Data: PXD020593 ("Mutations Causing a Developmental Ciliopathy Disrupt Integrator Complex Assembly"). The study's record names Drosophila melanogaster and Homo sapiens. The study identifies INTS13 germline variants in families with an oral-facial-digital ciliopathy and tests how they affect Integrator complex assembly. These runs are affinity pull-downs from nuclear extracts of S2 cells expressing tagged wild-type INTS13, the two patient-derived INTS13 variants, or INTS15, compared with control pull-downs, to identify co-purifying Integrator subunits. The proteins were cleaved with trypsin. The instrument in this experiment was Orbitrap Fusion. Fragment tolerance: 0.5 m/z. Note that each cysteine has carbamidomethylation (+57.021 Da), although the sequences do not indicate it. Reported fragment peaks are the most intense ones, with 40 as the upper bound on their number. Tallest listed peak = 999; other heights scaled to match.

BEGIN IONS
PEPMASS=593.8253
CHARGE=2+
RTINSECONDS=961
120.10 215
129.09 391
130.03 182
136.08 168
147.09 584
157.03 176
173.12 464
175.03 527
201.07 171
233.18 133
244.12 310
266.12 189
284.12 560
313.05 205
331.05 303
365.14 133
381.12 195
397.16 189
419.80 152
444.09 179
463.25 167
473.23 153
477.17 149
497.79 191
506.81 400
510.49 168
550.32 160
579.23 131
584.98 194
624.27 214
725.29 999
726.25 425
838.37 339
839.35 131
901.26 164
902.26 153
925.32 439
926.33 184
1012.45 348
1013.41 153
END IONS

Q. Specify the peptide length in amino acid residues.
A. Residue count: 11.

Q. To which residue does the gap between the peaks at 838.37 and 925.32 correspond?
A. Measured gap 86.95 versus residue mass 87.03: a match to serine (S).

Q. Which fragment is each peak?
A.
mz,ion
129.09,y1-H2O+
147.09,y1+
157.03,b2-H2O+
175.03,b2+
266.12,y2-H2O+
284.12,y2+
313.05,y5++
331.05,b4-H2O+
397.16,y3+
419.80,y7++
444.09,b5-H2O+
463.25,y8++
497.79,y9-H2O++
506.81,y9++
550.32,y10++
584.98,p-H2O++
624.27,y5+
725.29,y6+
726.25,y6+ iso1
838.37,y7+
839.35,y7+ iso1
925.32,y8+
926.33,y8+ iso1
1012.45,y9+
1013.41,y9+ iso1

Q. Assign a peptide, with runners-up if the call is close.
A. SSSSITNLLHK
Probability: 99%

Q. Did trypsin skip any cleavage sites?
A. No.